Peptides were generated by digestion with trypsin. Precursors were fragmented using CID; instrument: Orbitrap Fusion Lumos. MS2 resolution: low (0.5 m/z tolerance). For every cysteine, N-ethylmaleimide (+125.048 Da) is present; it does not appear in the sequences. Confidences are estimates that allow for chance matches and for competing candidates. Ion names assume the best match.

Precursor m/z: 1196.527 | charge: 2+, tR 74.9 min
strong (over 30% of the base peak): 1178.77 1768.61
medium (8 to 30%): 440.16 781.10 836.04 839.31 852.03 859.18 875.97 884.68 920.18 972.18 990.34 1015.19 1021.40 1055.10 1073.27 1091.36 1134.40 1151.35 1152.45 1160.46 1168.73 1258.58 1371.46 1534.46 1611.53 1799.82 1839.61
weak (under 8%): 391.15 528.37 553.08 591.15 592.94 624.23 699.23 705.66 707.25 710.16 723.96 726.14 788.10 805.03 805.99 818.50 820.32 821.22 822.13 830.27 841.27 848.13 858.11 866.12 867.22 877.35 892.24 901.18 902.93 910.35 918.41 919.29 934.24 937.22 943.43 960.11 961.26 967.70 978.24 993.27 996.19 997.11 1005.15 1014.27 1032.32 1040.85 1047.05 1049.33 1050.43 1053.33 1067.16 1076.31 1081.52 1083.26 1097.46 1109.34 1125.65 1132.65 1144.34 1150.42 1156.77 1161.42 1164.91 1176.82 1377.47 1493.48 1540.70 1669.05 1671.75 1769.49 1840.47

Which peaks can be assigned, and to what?
391.15 y3 | 592.94 y5 | 723.96 y6 | 781.10 y7 | 852.03 y8 | 1015.19 y9 | 1144.34 y10 | 1258.58 y11 | 1371.46 y12 | 1534.46 y13 | 836.04 y14++ | 1768.61 y15 | 884.68 y15++ | 1839.61 y16 | 920.18 y16++ | 1040.85 y19++ | 440.16 b5 | 553.08 b6 | 624.23 b7 | 1021.40 b10 | 1134.40 b11 | 1377.47 b13 | 1540.70 b14 | 1611.53 b15 | 1799.82 b17 | 875.97 y15-H2O++ | 841.27 b9-NH3 | 830.27 a9 | 993.27 a10 | 1769.49 y15 isotope | 1840.47 y16 isotope

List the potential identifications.
[-17.0265]-QEAAGIAPHYINEYAGMSDDEK (99%)

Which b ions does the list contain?
b5, b6, b7, b10, b11, b13, b14, b15 and b17.